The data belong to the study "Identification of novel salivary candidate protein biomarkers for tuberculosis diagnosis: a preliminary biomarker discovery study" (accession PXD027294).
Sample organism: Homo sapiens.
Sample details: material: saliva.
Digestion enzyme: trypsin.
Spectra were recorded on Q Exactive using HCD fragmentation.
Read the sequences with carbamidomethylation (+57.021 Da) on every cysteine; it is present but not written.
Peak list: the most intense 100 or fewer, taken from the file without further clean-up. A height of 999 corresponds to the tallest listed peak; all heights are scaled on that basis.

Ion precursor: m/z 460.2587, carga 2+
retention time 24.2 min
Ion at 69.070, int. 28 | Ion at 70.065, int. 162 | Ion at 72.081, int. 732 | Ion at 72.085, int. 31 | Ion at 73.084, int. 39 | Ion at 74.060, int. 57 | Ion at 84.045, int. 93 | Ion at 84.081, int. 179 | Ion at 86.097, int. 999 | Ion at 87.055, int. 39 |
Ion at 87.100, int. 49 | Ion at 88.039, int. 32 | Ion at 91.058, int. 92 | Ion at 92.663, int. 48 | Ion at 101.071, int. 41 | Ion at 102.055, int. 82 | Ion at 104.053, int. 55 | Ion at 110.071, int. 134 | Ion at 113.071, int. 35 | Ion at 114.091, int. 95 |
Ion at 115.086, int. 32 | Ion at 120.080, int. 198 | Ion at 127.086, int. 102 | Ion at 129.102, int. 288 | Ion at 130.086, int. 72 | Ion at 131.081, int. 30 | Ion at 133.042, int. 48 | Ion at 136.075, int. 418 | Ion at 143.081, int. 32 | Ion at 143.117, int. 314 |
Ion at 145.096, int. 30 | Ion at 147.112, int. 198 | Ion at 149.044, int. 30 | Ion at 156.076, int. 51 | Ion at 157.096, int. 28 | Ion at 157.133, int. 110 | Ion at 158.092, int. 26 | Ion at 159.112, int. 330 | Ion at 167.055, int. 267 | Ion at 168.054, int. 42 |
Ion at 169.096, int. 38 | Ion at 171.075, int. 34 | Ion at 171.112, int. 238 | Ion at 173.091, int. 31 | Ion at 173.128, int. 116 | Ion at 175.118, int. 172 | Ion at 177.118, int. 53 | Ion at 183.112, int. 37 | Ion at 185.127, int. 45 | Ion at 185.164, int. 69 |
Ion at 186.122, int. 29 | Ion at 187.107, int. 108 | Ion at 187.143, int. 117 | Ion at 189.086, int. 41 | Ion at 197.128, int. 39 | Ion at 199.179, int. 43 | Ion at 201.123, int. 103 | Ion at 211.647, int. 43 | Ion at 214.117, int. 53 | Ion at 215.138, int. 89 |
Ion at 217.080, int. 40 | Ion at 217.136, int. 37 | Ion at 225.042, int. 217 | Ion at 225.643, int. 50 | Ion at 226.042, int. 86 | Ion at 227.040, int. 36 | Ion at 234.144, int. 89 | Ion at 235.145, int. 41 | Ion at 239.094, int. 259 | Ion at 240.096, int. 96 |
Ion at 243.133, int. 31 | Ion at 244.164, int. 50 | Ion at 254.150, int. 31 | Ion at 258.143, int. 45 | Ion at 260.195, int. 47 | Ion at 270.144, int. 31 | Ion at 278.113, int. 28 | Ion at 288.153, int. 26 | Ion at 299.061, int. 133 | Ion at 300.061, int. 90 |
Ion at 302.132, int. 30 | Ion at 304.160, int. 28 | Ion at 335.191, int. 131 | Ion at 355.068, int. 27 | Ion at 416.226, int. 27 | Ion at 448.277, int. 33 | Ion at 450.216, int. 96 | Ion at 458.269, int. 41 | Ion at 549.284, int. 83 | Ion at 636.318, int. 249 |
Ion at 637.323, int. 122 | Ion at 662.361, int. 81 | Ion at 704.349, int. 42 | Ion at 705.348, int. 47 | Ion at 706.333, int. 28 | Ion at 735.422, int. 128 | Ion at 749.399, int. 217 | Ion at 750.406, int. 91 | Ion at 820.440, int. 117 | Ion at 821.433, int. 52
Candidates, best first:
  LGVTSISKD (toss-up, 45%)
Explained peaks: Imm-V (72.081), Imm-V iso1 (73.084), Imm-T (74.060), Imm-K-NH3 (84.081), Imm-L/I (86.097), Imm-L/I iso1 (87.100), Imm-D (88.039), a2 (143.117), b2 (171.112), int(GVT) (258.143), int(VTS-H2O) (270.144), int(VTS) (288.153), y5 (549.284), y7 (749.399), y7 iso1 (750.406)